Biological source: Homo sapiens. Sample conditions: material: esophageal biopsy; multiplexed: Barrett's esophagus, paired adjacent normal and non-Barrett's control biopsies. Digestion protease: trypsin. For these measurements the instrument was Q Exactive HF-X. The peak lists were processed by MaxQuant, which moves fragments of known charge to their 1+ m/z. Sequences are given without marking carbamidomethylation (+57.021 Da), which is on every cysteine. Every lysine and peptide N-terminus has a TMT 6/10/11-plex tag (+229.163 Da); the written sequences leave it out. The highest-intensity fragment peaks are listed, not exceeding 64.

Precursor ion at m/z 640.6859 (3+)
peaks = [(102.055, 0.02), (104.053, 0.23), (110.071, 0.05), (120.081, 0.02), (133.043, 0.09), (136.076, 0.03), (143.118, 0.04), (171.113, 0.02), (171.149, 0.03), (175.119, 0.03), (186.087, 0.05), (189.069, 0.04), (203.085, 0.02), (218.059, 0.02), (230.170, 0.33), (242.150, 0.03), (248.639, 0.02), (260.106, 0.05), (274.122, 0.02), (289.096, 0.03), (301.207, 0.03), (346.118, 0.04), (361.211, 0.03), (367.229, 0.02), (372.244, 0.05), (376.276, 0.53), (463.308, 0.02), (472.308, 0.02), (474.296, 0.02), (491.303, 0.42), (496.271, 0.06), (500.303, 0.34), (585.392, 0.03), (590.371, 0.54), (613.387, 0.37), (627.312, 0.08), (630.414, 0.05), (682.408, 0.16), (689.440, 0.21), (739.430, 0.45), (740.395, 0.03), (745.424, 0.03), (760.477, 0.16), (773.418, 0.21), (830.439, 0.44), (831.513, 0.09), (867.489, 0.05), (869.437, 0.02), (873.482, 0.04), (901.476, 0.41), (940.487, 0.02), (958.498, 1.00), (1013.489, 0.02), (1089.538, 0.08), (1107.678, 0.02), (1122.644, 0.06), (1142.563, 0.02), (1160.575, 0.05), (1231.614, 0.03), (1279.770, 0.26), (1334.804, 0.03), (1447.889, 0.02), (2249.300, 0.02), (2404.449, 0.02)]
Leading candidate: AAQLCGAGMAAVVDK
ID confidence: near certain
Other possibilities: none in contention
Elemental formula: C76[13C]8H144N20[15N]2O24S2
Theoretical neutral mass: 1919.0374 Da
Mass error: -0.8 ppm
Intensity explained: 78%
Bond coverage: 14 of 14
Source protein: Hexokinase-1 (HK1, P19367)
Protein's organism: Homo sapiens
Fragment annotation: 958.50 [b8+], 590.37 [y3+], 376.28 [y1+], 830.44 [b6+], 491.30 [y2+], 901.48 [b7+], 613.39 [b4+], 500.30 [b3+], 230.17 [cleaved tag], 104.05 [imm M], 773.42 [b5+], 689.44 [y4+], 760.48 [y5+], 133.04 [imm C(cam)], 831.51 [y6+], 1089.54 [b9+], 260.11 [int(AGM)], 1160.58 [b10+], 372.24 [b2+], 186.09 [int(GAG)], 189.07 [int(GM)], 143.12 [int(AV-CO)], 873.48 [a7+], 346.12 [int(CGAG)], 585.39 [a4+], 289.10 [int(CGA)], 1231.61 [b11+], 301.21 [b1+], 242.15 [int(QL)], 745.42 [a5+], 274.12 [int(LC)], 472.31 [a3+], 203.09 [int(MA)], 218.06 [int(CG)], 171.11 [int(AV)], 1142.56 [b10-H2O+], 940.49 [b8-H2O+]